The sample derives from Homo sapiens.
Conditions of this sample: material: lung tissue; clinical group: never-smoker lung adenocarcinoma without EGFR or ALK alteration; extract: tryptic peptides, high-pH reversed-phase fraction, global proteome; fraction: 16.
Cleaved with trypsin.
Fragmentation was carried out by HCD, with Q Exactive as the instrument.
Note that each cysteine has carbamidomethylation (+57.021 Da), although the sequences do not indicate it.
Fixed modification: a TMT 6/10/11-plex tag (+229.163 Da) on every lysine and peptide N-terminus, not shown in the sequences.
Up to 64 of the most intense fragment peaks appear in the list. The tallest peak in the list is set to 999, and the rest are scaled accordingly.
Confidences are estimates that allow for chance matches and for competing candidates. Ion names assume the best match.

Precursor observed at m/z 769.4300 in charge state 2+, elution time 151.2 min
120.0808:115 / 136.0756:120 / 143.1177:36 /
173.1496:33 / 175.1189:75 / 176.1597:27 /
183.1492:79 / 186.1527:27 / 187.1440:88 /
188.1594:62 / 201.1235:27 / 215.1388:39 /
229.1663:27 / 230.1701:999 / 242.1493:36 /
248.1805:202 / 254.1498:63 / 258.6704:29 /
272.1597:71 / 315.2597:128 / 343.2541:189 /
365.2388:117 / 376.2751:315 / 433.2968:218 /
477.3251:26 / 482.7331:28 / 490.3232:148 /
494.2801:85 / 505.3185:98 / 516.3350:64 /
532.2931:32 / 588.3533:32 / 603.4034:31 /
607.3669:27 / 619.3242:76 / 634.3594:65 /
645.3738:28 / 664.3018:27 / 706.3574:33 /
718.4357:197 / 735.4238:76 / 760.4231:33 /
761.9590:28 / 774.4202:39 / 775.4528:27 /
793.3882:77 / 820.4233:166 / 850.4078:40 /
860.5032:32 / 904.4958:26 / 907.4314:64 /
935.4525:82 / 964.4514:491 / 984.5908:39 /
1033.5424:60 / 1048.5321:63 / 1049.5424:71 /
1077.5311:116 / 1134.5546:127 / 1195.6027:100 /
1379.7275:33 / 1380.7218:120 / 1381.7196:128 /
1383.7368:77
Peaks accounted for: y1 = 376.2751, y2 = 505.3185, y3 = 634.3594, y5 = 820.4233, y6 = 935.4525, y7 = 1048.5321, y8 = 1195.6027, b1 = 343.2541, b2 = 490.3232, b3 = 603.4034, b4 = 718.4357, b5 = 775.4528, b6 = 904.4958, b7 = 1033.5424, a1 = 315.2597, prec-H2O++ = 760.4231, Imm-F = 120.0808, whole tag = 230.1701, y7 iso1 = 1049.5424
Putative peptide: LFLDGEEEK
Confidence in the match: 99%
Could also be: nothing close
Modifications: only the fixed ones
Monoisotopic mass: 1536.8441 Da
Mass error: +0.9 ppm
Cleavages seen: 8 of 8
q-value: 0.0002
From protein: L-aminoadipate-semialdehyde dehydrogenase-phosphopantetheinyl transferase (AASDHPPT, Q9NRN7)
Organism: Homo sapiens
Stretches of unproven order: none